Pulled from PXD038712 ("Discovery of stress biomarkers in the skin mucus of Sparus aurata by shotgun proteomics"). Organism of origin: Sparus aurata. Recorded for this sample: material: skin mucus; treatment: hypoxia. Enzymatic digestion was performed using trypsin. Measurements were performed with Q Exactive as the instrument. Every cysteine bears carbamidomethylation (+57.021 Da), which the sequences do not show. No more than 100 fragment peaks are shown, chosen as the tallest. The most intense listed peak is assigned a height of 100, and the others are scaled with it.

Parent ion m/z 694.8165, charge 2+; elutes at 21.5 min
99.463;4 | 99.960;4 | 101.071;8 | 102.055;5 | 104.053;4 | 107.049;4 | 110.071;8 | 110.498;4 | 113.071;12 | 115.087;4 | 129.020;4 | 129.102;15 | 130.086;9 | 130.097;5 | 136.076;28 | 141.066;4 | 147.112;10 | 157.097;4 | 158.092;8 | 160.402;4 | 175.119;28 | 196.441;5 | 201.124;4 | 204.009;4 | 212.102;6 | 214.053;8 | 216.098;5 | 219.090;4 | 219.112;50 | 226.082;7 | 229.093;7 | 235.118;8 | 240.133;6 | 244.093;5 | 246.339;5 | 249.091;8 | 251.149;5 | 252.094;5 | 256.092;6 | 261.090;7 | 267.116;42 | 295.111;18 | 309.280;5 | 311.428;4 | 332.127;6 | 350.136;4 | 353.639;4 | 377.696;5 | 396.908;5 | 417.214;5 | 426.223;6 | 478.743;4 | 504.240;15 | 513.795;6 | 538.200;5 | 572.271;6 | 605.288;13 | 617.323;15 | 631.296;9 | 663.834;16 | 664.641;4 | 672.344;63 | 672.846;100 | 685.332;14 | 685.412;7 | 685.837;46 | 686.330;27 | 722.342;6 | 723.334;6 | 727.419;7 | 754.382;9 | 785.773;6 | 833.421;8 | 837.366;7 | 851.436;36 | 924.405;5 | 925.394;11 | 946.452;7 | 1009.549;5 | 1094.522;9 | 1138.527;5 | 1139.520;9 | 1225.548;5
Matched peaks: 147.112: y1, 504.240: y4, 617.323: y5, 754.382: y6, 377.696: y6^2+, 851.436: y7, 426.223: y7^2+, 1094.522: y9, 1225.548: y10, 295.111: b2, 538.200: b4, 129.102: y1-18, 130.086: y1-17, 833.421: y7-18, 417.214: y7-18^2+, 267.116: a2, 102.055: immonium E, 104.053: immonium M, 110.071: immonium H, 136.076: immonium Y
Interpretation: YMENPHLNNEK
Est. probability: 99%
Mods: none | Chemical formula: C59H89N17O20S | Intensity explained: 28% | Bonds covered: 7 of 10 | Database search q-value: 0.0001 | Protein match: Methyltransferase-like protein 27 (LOC115591624, A0A671UQD7) | Measured neutral mass: 1387.618 Da